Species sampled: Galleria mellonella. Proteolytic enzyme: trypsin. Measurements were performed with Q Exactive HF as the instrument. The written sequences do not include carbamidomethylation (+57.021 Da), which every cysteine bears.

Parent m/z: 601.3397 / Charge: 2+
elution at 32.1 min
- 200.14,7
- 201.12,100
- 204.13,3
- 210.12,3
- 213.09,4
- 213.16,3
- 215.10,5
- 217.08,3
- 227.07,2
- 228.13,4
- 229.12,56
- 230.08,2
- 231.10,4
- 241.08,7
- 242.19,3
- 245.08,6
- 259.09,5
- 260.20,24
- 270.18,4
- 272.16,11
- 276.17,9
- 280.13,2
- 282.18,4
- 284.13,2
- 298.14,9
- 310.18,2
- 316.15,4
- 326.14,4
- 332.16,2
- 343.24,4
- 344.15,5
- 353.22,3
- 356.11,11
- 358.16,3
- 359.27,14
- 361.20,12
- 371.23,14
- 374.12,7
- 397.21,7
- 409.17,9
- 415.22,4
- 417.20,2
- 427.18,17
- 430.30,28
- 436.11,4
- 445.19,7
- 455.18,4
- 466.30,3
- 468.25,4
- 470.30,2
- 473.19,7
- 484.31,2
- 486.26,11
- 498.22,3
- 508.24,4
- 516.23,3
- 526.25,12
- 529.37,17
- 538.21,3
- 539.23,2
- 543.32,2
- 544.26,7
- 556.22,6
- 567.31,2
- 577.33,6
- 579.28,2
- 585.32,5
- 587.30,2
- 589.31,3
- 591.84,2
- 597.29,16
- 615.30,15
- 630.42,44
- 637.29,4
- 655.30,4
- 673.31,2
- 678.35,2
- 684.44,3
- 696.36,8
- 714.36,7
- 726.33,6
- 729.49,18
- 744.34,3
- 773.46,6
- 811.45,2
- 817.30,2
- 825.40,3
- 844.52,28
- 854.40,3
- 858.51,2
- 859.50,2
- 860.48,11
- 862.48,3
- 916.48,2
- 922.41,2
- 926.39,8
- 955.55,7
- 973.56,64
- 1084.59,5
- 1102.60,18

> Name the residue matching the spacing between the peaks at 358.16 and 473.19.
The separation is 115.03, consistent with aspartate (D) at residue mass 115.03.

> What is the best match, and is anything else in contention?
VEEDVTVAVLK
Confidence: almost certain

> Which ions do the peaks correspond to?
201.12 -> a2; 213.16 -> internal VL; 215.10 -> internal DV; 217.08 -> internal ED-CO; 227.07 -> internal ED-H2O; 229.12 -> b2; 231.10 -> internal EE-CO; 241.08 -> internal EE-H2O; 242.19 -> y2-H2O; 245.08 -> internal ED; 259.09 -> internal EE; 260.20 -> y2; 270.18 -> internal VAV; 272.16 -> internal TVA; 298.14 -> internal DVT-H2O; 316.15 -> internal DVT; 326.14 -> internal EDV-H2O; 344.15 -> internal EDV; 356.11 -> internal EED-H2O; 358.16 -> b3; 359.27 -> y3; 371.23 -> internal VTVA; 374.12 -> internal EED; 415.22 -> internal DVTV; 430.30 -> y4; 445.19 -> a4; 455.18 -> b4-H2O; 473.19 -> b4; 529.37 -> y5; 630.42 -> y6; 655.30 -> b6-H2O; 673.31 -> b6; 729.49 -> y7; 825.40 -> b8-H2O; 844.52 -> y8; 955.55 -> y9-H2O; 973.56 -> y9; 1084.59 -> y10-H2O; 1102.60 -> y10

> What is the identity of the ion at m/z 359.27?
That peak, m/z 359.27, is y3: the last 3 residues (VLK), charge 1+.

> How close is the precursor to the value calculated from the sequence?
Using the theoretical m/z of 601.3374, one obtains an error of +3.9 ppm.

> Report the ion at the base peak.
The ion at m/z 201.12 is a2, corresponding to the first 2 residues (VE), charge 1+, minus CO.

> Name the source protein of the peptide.
Apolipophorin isoform X1 (LOC113521068, A0A6J1X726), residues 460 to 470.